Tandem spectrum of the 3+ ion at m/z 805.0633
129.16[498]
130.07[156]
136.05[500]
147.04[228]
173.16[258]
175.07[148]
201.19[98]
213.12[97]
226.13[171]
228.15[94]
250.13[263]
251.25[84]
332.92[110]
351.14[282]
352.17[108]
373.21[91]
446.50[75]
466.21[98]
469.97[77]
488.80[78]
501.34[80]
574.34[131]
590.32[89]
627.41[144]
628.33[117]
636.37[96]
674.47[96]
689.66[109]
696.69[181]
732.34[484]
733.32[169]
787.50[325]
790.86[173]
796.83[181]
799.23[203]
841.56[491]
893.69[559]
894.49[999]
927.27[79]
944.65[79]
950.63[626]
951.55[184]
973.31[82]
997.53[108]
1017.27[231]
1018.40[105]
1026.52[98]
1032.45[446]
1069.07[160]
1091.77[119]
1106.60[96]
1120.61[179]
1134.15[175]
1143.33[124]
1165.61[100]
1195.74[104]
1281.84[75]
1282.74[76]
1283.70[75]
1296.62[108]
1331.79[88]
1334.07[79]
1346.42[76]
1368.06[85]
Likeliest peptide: AREIFDSRGNPTVEVDLYTCK (secure)
Mods: none
Calculated mass: 2412.1744 Da
Intensity explained: 43%
Observed mass: 2412.168 Da
Fragment matches:
m/z 129.16: y1-H2O
m/z 136.05: imm Y
m/z 147.04: y1
m/z 228.15: b2
m/z 250.13: y2
m/z 351.14: y3
m/z 627.41: y5
m/z 732.34: b6
m/z 733.32: b6 iso1
m/z 799.23: parent-H2O+++
m/z 841.56: y15++
m/z 893.69: b16++
m/z 950.63: b17++
m/z 1032.45: b9
m/z 1134.15: b20++

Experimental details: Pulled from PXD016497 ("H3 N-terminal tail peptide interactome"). Organism of origin: Xenopus laevis. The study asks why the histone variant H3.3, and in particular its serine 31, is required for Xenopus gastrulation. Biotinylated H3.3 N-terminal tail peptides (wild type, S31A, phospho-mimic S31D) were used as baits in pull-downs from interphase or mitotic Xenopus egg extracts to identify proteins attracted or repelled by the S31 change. Sample details: material: egg extract; extract: biotinylated H3.3 N-terminal tail peptide pull-down, streptavidin beads. The digesting enzyme was trypsin. Mass spectrometer: Orbitrap Fusion. Fragmentation method: HCD. MS2 resolution: low (0.5 m/z tolerance).